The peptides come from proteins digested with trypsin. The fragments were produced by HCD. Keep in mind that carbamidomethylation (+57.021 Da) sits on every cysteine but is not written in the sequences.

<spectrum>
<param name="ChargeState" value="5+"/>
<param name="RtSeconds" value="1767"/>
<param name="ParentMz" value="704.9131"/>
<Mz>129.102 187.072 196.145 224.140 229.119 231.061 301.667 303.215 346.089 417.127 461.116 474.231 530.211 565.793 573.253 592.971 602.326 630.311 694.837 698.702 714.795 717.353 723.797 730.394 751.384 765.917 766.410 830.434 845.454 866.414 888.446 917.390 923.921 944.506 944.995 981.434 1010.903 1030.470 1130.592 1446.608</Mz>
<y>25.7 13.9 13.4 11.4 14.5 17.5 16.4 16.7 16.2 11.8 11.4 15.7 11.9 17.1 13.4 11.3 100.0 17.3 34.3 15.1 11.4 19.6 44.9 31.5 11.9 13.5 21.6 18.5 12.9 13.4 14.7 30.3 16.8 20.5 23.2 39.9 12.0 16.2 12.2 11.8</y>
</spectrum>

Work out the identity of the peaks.
ion	m/z
y2 +RK	303.215
y5 +PSD	602.326
y5++	301.667
y6 +D	717.353
y7 +K	845.454
y10 +GEV	1130.592
y10++	565.793
y11++ +E	630.311
y12++ +E	694.837
y13++ +L	751.384
y15++ +DD	866.414
y16++ +D	923.921
y17++ +D	981.434
b2++ +KK	129.102
b8	917.390
b9 +I	1030.470
b10++ +D	573.253
b13++ +DGE	723.797
b13-H2O++	714.795
GE internal	187.072
ID internal	229.119
DD internal	231.061
DDD internal	346.089
DDGE internal	417.127
DDDD internal	461.116

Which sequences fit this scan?
KKEDDDGEIDDGEIDDDDLEEGEVKDPSDRK
Assignment confidence: 99%

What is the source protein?
Zinc finger CCCH domain-containing protein 18 (ZC3H18, Q86VM9), residues 187 to 217.

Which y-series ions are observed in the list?
y2, y5, y6, y7, y10, y11, y12, y13, y15, y16 and y17.

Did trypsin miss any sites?
The count is 4, after K1, K2, K25 and R30.

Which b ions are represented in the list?
b2, b8, b9, b10 and b13.